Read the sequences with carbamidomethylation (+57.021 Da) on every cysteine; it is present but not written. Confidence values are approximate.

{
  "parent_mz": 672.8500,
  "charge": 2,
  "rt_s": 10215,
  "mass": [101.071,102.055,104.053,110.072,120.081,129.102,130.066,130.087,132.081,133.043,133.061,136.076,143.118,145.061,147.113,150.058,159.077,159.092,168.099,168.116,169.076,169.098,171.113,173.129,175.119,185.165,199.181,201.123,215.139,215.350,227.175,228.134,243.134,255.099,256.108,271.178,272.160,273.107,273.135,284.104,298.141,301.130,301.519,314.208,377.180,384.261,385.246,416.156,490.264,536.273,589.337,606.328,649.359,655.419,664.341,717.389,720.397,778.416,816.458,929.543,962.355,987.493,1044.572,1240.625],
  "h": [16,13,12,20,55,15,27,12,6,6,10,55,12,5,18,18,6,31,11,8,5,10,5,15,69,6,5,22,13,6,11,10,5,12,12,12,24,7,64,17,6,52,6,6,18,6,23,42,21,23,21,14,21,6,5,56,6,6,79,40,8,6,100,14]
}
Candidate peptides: {"NWDIVQVLSDR": 0.99}
Mods: none; Mass error: +1.5 ppm; Share of listed intensity explained: 53%; Protein: S1 RNA-binding domain-containing protein 1 (SRBD1, A0A8V0YZG8); Position in protein: 199-209; Cleavage: one end was not made by the enzyme; Residues the ladder does not order: N1-W2, S9-D10
Peak labels:
- 1044.57: y9+
- 816.46: y7+
- 175.12: y1+
- 273.14: a2+
- 717.39: y6+
- 301.13: b2+
- 416.16: b3+
- 929.54: y8+
- 159.09: immonium W
- 201.12: int. LS
- 490.26: y4+
- 589.34: y5+
- 377.18: y3+
- 284.10: b2-NH3+
- 101.07: immonium Q
- 173.13: int. LS-CO
- 228.13: int. VQ
- 664.34: precursor-NH3++

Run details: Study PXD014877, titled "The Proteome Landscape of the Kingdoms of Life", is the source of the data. Enzyme used for proteolysis: trypsin. Note that the data were acquired on Q Exactive with HCD fragmentation.